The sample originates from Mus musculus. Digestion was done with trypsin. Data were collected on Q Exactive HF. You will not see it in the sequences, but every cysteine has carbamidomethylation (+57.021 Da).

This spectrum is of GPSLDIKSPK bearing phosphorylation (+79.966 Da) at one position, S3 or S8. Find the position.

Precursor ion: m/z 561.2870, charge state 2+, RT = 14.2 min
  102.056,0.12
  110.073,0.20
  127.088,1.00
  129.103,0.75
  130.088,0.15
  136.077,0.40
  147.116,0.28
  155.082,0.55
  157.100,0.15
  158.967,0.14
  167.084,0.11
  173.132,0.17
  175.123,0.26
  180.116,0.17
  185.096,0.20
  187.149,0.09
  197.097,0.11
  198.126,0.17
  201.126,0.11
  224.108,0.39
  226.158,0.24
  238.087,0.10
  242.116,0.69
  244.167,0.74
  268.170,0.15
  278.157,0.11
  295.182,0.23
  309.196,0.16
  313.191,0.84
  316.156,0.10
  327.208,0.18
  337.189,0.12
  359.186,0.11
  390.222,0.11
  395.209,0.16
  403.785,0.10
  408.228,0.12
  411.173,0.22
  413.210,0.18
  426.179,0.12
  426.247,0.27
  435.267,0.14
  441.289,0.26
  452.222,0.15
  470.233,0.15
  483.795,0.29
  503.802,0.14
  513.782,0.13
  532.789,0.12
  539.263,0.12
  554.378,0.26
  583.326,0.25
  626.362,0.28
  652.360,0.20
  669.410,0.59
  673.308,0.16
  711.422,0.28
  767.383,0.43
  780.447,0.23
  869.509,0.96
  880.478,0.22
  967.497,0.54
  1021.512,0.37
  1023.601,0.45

A fit to b3 at 242.116, b7 at 711.422 and y6 at 767.383 is obtained with S8 and not with S3. Site: S8. Peptide: GPSLDIKS[Phospho]PK.

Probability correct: 0.99
Peak labels: 147.116 y1 | 244.167 y2 | 411.173 y3 | 539.263 y4 | 652.360 y5 | 767.383 y6 | 880.478 y7 | 967.497 y8 | 155.082 b2 | 242.116 b3 | 470.233 b5 | 583.326 b6 | 711.422 b7 | 129.103 y1-H2O | 130.088 y1-NH3 | 226.158 y2-H2O | 313.191 y3-H3PO4 | 441.289 y4-H3PO4 | 554.378 y5-H3PO4 | 669.410 y6-H3PO4 | 869.509 y8-H3PO4 | 435.267 y8-H3PO4^2+ | 483.795 y9-H3PO4^2+ | 224.108 b3-H2O | 337.189 b4-H2O | 452.222 b5-H2O | 780.447 b8-H3PO4 | 127.088 a2 | 157.100 PS-CO internal | 167.084 PS-H2O internal | 173.132 SL-CO internal | 185.096 PS internal | 201.126 SL internal | 413.210 PSLD internal